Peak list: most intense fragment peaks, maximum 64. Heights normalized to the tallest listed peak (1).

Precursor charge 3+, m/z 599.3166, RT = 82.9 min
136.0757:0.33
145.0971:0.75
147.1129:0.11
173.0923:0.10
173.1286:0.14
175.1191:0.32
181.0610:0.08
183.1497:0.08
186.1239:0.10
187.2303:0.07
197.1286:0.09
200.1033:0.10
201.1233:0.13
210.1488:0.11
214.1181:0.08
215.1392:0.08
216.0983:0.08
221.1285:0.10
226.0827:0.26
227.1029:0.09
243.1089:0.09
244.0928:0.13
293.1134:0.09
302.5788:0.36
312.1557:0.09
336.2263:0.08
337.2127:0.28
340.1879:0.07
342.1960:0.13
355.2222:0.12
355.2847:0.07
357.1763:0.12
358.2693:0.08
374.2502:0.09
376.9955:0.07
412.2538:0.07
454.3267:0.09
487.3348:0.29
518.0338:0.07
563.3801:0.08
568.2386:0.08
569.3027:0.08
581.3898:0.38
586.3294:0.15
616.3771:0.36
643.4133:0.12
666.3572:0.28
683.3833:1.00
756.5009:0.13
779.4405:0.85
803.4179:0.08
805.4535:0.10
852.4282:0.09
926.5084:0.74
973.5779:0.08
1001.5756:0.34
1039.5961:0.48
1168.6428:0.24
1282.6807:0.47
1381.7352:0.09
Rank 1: TAQNVNELFYEIAKR
Confidence in the match: very high
Mods: none; Share of listed intensity explained: 54%; Bond coverage: 11 of 14; From protein: Ras-related protein RHN1 (KK1_016107, A0A151T3L3); Location: 156-170; Species: Cajanus cajan; Observed mass: 1794.928 Da; Order not fixed by the main ion series: T1-A2, Q3-N4, A13-K14
Fragment annotation:
  175.1191 y_1 +R
  374.2502 y_3 +AK
  487.3348 y_4 +I
  616.3771 y_5 +E
  779.4405 y_6 +Y
  926.5084 y_7 +F
  1039.5961 y_8 +L
  1168.6428 y_9 +E
  1282.6807 y_10 +N
  1381.7352 y_11 +V
  173.0923 b_2 +TA
  803.4179 y_13-H2O^2
  852.4282 b_8-H2O
  145.0971 a_2
  186.1239 internal NV-CO
  200.1033 internal AQ
  214.1181 internal NV
  216.0983 internal NE-CO
  226.0827 internal NE-H2O
  243.1089 internal QN
  244.0928 internal NE
  293.1134 internal YE
  357.1763 internal NEL
  136.0757 immonium Y

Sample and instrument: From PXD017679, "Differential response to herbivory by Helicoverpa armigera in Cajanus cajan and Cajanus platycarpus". The material is from Cajanus cajan. The digesting enzyme was trypsin. The mass spectrometer was Q Exactive HF.